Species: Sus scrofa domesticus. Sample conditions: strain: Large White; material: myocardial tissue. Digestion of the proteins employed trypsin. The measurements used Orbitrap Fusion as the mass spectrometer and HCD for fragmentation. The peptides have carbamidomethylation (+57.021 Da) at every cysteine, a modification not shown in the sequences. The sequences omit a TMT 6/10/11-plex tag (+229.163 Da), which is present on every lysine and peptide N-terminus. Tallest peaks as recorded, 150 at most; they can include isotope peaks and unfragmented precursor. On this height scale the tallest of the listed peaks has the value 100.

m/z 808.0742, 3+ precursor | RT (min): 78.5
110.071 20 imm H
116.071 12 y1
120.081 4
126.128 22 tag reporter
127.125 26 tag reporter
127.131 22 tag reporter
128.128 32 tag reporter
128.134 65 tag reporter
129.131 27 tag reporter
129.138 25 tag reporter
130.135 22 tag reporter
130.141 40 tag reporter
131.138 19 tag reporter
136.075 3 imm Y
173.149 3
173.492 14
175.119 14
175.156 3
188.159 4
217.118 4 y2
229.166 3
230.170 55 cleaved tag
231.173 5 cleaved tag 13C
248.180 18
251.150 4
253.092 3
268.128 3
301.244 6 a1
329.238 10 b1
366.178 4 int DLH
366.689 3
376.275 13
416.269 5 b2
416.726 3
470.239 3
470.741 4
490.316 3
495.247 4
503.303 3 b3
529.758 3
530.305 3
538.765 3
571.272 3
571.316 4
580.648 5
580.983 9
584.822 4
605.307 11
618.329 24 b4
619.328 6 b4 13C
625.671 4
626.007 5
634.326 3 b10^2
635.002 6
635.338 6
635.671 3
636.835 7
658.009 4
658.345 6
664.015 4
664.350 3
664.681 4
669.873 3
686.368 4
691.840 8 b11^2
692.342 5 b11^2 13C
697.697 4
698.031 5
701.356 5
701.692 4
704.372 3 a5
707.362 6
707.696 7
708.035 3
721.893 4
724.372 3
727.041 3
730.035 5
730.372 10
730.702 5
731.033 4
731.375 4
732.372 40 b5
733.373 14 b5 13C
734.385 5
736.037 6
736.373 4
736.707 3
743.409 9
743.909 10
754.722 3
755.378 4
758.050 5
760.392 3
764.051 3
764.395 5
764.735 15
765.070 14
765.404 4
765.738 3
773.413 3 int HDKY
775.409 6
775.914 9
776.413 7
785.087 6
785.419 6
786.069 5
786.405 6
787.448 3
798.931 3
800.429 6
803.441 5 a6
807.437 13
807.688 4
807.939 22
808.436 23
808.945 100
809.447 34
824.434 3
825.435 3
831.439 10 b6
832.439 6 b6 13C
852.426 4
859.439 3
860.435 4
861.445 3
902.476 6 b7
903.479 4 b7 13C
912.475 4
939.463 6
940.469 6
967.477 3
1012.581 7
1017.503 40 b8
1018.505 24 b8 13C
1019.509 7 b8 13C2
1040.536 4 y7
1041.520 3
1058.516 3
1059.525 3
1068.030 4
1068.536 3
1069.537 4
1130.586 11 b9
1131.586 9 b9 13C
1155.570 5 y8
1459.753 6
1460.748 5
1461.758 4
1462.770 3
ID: VSSDNVADLHDKYSESTP (confident, 99%)
Monoisotopic mass: 2421.2065 Da | Precursor error: -2.4 ppm | Matched intensity: 48%